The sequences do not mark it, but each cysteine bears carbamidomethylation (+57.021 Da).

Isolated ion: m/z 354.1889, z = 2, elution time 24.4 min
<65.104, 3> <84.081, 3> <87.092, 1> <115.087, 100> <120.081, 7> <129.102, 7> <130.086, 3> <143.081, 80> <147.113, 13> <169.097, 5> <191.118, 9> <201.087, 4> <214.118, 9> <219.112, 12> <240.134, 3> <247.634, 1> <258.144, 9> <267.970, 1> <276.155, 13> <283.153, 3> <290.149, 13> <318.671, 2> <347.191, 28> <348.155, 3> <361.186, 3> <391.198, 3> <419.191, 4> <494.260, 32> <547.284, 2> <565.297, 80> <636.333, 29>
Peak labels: 147.113: y1 +K; 276.155: y2 +E; 347.191: y3 +A; 494.260: y4 +F; 247.634: y4++; 565.297: y5 +A; 283.153: y5++; 636.333: y6 +A; 318.671: y6++; 143.081: b2 +AA; 214.118: b3 +A; 361.186: b4 +F; 129.102: y1-H2O; 130.086: y1-NH3; 258.144: y2-H2O; 547.284: y5-H2O; 115.087: a2; 191.118: int. AF-CO; 201.087: int. AE; 219.112: int. AF; 290.149: int. AAF; 348.155: int. FAE; 419.191: int. AFAE; 84.081: imm(K-NH3); 120.081: imm(F)
Peptide: AAAFAEK
Probability correct: 0.99
Could also be: -
Mods: none
Calculated monoisotopic mass: 706.3650 Da
Precursor error: -2.5 ppm
Explained intensity: 97%
Cleavages seen: 6 of 6
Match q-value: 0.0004
Source protein: Myomesin 2 (Myom2, Q14BI5)
Measured neutral mass: 706.363 Da
Residues the ladder does not order: none

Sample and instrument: Taxon: Mus musculus. Sample conditions: extract: anion exchange (Resource Q) protein complex fraction, SDS-PAGE lane in-gel digest. Proteins were proteolysed with trypsin. The instrument in this experiment was Q Exactive; ions were fragmented by HCD.